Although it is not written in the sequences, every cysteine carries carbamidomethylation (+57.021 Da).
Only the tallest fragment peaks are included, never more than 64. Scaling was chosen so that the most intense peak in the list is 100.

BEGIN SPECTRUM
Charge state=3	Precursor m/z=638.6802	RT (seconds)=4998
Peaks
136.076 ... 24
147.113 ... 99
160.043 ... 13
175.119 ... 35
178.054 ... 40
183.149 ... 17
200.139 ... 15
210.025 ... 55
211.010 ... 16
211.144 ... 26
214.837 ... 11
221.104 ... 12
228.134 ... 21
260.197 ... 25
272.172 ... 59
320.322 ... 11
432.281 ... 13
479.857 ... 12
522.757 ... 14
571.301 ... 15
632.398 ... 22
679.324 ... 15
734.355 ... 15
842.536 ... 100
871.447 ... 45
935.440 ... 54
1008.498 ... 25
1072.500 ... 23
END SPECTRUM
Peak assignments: 147.113 (y1); 260.197 (y2); 432.281 (y4); 632.398 (y6); 842.536 (y8); 679.324 (b5); 935.440 (b7); 1072.500 (b8); 871.447 (b7-CH4SO); 1008.498 (b8-CH4SO); 183.149 (internal-PL-CO); 211.144 (internal-PL)
Top hit: VM(ox)RFEQQHPLLSTALK (probable)
PTMs: oxidation on M2 | Elemental formula: C85H140N24O24S | Precursor error: -0.3 ppm | Explained intensity: 56% | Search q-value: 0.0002 | From protein: Uncharacterized protein (LtaPh_2005600, A0A640KEI6) | Protein's organism: Leishmania tarentolae | Precursor neutral mass: 1913.019 Da

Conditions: Species listed for the study: Leishmania tarentolae and Trypanosoma cruzi cruzi. The peptides result from digestion with trypsin. The spectra were recorded on Q Exactive.